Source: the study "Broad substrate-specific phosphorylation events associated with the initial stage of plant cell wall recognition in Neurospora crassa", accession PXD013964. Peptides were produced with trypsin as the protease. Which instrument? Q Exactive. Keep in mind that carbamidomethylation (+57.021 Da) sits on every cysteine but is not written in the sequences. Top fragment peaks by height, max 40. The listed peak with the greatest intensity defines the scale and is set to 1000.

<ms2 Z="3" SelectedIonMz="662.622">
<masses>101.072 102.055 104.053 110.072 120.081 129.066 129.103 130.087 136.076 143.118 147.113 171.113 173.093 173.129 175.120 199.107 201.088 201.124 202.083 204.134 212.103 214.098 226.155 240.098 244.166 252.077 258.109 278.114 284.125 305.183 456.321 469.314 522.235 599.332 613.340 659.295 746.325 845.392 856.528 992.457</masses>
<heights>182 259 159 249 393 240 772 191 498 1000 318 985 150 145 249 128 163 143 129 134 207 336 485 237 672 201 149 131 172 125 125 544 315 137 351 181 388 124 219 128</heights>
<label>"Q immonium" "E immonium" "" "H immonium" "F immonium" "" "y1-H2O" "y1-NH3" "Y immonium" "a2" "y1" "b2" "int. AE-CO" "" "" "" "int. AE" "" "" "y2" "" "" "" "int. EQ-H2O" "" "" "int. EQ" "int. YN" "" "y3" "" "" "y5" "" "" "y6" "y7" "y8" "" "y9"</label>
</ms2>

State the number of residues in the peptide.
The peptide is 17 residues long.

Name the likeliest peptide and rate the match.
  VAEQYNCEFVSHGCTGK 99%

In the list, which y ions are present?
y1, y2, y3, y5, y6, y7, y8 and y9.